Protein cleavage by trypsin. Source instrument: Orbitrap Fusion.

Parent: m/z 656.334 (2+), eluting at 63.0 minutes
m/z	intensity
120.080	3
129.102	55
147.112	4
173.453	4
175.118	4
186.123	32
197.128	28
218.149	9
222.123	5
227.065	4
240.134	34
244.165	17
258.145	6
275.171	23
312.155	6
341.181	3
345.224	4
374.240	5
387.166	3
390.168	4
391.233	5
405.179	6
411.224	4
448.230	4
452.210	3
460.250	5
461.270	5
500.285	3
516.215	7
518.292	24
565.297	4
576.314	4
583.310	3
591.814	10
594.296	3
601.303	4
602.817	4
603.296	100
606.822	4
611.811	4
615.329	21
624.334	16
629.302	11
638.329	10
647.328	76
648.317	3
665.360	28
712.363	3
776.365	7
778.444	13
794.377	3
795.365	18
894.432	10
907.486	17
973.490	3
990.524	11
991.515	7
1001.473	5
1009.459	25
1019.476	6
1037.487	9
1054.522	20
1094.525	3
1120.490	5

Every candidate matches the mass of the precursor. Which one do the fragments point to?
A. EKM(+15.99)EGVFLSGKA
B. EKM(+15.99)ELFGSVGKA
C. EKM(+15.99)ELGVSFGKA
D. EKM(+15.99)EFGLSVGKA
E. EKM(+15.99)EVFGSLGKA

Choose B, EKM(+15.99)ELFGSVGKA. Matched fragment ions of the b and y series: 11 for A, 16 for B, 12 for C, 13 for D and 11 for E.

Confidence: 99%
Ions assigned: 218.149 (y2) | 275.171 (y3) | 374.240 (y4) | 461.270 (y5) | 518.292 (y6) | 665.360 (y7) | 778.444 (y8) | 907.486 (y9) | 1054.522 (y10) | 591.814 (y11++) | 258.145 (b2) | 405.179 (b3) | 794.377 (b6) | 1037.487 (b9) | 1094.525 (b10) | 611.811 (b11++) | 500.285 (y6-H2O) | 990.524 (y10-CH4SO) | 240.134 (b2-H2O) | 341.181 (b3-CH4SO) | 387.166 (b3-H2O) | 516.215 (b4-H2O) | 583.310 (b5-CH4SO) | 629.302 (b5-H2O) | 776.365 (b6-H2O) | 1019.476 (b9-H2O) | 603.296 (b11-NH3++) | 624.334 (parent-CH4SO++) | 647.328 (parent-H2O++) | 186.123 (int. GK) | 390.168 (int. M(+15.99)EL) | 120.080 (imm(F))